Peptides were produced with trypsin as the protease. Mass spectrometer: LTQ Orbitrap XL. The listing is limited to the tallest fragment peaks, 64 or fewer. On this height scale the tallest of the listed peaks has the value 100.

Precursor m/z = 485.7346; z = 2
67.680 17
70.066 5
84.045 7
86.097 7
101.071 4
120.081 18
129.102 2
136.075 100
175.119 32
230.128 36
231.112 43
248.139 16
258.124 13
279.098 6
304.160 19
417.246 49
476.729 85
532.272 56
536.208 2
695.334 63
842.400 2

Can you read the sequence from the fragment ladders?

The neutral mass of the precursor (m/z 485.7346, 2+) is 969.455 Da.

y ions: C-terminus first, starting mass water plus a proton (19.018):
y1 175.119: +156.101 = R
y2 304.160: +129.041 = E
y3 417.246: +113.086 = L/I
y4 532.272: +115.026 = D
y5 695.334: +163.062 = Y
y6 842.400: +147.066 = F
From the end of the y ladder to the whole peptide (MH+): 128.06 = Q

So the match is QFYDLER, and its mass works out to 969.456 Da. These steps cannot tell L from I.

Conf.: 0.99
Fragment annotation: [(136.075, "immonium Y"), (476.729, "precursor-H2O++"), (695.334, "y5"), (532.272, "y4"), (417.246, "y3"), (175.119, "y1"), (304.160, "y2"), (120.081, "immonium F"), (248.139, "a2"), (258.124, "b2-H2O"), (86.097, "immonium L/I"), (84.045, "immonium E-H2O"), (279.098, "internal-YD"), (101.071, "a1"), (842.400, "y6"), (536.208, "b4-H2O")]